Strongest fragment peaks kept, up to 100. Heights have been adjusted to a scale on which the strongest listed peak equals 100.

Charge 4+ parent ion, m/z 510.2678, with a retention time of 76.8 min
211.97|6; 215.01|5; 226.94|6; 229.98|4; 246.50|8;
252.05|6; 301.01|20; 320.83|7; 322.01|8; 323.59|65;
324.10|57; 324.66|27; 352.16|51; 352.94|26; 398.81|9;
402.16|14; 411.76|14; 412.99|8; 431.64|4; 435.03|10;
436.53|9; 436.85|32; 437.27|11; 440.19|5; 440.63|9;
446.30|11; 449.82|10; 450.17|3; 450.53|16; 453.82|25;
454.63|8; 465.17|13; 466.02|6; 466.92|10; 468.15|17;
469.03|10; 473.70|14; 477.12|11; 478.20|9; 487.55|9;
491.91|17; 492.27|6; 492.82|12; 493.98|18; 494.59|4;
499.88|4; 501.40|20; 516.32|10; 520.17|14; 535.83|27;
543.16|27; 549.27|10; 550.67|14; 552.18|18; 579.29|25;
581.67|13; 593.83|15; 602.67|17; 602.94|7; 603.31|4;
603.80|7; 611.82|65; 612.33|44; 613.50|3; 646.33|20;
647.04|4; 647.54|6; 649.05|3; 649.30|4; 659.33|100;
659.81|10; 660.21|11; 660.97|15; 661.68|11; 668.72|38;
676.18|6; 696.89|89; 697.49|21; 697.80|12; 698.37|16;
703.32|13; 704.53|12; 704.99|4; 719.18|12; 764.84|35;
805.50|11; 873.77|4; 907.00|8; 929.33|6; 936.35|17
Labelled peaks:
659.33,y13^2+
696.89,b13^2+
323.59,y6^2+
611.82,b11^2+
668.72,b12^2+
646.33,y6
552.18,y11^2+ or b10-H2O^2+
411.76,b7^2+
703.32,y7
446.30,b4-H2O or b12^3+
549.27,y5
322.01,y2
492.27,y4
Peptide matches:
  RHGLEQTIADTLGPGGIM(+15.99)R - 0.99
Chemical formula: C85H144N28O28S
Theoretical neutral mass: 2037.0426 Da
Error: -0.2 ppm
Explained intensity: 31%
Protein match: Alpha-galactosidase (melA, P06720)
Protein positions: 104-122
Species: Escherichia coli
Neutral mass: 2037.042 Da
Order not shown by the fragments: R1-Q6, I8-T11, G16-I17, M18-R19

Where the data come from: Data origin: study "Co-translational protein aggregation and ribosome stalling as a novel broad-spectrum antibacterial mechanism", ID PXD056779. The biological material was derived from Escherichia coli. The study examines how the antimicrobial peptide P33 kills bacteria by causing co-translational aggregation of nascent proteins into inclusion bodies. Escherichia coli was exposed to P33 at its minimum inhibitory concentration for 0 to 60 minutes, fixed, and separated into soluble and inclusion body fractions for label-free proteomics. Sample conditions: material: cells. The proteins were cleaved with trypsin. Instrument | LTQ Orbitrap Elite. Fragment masses are of low resolution, good to about 0.5 m/z.